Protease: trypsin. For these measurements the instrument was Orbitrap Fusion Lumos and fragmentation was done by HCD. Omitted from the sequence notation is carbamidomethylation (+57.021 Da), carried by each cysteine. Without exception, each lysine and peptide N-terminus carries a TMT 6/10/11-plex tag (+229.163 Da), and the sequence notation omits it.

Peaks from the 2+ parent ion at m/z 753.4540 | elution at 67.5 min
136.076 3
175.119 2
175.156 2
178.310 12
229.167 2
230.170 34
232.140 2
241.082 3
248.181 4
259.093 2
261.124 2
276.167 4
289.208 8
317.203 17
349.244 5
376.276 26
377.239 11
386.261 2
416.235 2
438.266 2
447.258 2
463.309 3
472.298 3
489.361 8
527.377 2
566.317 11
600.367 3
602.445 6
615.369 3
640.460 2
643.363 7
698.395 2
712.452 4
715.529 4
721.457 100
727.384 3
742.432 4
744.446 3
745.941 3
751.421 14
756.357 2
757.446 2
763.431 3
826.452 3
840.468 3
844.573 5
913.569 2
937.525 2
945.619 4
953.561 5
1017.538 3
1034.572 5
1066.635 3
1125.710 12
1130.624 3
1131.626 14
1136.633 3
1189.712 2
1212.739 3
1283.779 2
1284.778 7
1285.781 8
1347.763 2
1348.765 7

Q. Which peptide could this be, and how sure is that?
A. SPM[Oxidation]TELLLK - confident, 99%

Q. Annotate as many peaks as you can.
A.
230.17 → cleaved tag
289.21 → a1
317.20 → b1
376.28 → y1
386.26 → a2
489.36 → y2
602.45 → y3
715.53 → y4
721.46 → p-CH4SO²⁺
727.38 → b5-CH4SO
744.45 → p-H2O²⁺
840.47 → b6-CH4SO
844.57 → y5
945.62 → y6
1066.64 → b8-CH4SO
1125.71 → y8-CH4SO
1189.71 → y8
Looks chimeric with: FPPSVPYDK (2+), giving y4 751.42, b5 757.45, y6 937.53, y7 1034.57, y8 1131.63